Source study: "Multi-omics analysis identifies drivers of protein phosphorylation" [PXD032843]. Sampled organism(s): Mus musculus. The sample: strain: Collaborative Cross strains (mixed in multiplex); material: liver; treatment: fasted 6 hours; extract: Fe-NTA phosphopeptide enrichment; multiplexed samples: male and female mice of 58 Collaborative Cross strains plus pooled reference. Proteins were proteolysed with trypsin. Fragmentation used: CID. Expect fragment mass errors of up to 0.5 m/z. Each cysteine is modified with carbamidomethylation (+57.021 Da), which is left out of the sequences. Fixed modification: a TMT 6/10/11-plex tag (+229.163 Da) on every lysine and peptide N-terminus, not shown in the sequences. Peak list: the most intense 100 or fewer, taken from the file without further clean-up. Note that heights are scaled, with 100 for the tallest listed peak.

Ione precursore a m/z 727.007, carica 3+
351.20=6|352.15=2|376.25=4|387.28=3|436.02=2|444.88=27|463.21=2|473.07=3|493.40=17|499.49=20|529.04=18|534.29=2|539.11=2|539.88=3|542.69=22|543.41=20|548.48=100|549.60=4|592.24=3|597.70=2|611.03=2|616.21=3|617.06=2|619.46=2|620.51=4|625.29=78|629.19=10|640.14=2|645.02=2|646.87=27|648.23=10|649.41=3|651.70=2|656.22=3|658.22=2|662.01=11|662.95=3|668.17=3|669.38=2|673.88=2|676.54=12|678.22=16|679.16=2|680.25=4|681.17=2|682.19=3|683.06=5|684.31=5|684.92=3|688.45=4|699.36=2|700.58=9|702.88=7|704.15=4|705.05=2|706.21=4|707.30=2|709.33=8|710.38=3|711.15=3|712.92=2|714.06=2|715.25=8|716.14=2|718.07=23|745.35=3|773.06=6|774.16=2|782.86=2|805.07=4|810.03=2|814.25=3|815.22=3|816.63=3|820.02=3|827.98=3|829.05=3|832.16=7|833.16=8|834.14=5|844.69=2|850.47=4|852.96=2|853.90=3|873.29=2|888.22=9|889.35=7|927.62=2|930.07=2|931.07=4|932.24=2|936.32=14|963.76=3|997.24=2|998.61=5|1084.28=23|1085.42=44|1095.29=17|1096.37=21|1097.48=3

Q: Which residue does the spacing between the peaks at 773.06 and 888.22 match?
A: They sit 115.16 apart, and that matches aspartate (D) (residue mass 115.03).

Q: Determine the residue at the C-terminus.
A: R, arginine.

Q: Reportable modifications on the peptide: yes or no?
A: Yep: phosphorylation on T11.

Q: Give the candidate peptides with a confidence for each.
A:
* DHYQDPVPGIT[+79.9663]PSSSNR: highly likely
* DHYQDPVPGITPS[+79.9663]SSNR: less likely
Same sequence; the site is what is uncertain.

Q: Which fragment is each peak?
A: y10 at 1095.29; y10++ at 548.48; b3 at 645.02; b4 at 773.06; b5 at 888.22; b6++ at 493.40; b7 at 1084.28; b7++ at 542.69; b10++ at 676.54; y6-H2O at 629.19; y11-H3PO4 at 1096.37; b11-H3PO4++ at 718.07; b5++ or y4-H2O at 444.88; y9++ or y10-H3PO4++ at 499.49; b4 isotope at 774.16; y11-H3PO4 isotope at 1097.48